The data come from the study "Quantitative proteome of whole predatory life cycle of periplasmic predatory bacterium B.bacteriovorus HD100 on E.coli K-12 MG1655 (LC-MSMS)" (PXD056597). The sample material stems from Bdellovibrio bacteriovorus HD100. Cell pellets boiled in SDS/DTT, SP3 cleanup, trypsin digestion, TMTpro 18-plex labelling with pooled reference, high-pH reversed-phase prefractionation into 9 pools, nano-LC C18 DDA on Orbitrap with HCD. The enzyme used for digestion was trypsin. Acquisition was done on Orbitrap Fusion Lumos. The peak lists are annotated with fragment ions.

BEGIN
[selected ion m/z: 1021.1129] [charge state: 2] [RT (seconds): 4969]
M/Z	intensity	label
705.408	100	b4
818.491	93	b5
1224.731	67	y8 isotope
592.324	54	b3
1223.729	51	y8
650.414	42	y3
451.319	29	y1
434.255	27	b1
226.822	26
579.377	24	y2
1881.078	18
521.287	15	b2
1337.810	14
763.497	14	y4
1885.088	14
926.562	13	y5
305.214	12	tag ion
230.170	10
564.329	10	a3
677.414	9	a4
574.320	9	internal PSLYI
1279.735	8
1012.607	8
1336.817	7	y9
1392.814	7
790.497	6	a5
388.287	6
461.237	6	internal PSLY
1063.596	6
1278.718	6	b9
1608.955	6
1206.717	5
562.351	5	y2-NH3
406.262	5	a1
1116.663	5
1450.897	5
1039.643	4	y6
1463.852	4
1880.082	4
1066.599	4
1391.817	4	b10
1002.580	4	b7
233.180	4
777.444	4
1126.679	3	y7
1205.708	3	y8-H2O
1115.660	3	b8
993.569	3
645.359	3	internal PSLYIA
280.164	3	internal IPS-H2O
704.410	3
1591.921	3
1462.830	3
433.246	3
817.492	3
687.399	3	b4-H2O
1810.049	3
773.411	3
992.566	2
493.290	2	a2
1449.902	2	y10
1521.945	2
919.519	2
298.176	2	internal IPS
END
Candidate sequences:
- [TMTpro]-ESAIIPSLYIAQK[TMTpro]	near certain, 99%
Error: -0.2 ppm
Matched intensity: 77%
Bonds covered: 12 of 12
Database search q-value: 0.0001
Source protein: NADH dehydrogenase I chain E (nuoE, Q6MIR6)
Position in protein: 25-37
Taxon: Bdellovibrio bacteriovorus
Precursor neutral mass: 2040.211 Da
Order not fixed by the main ion series: none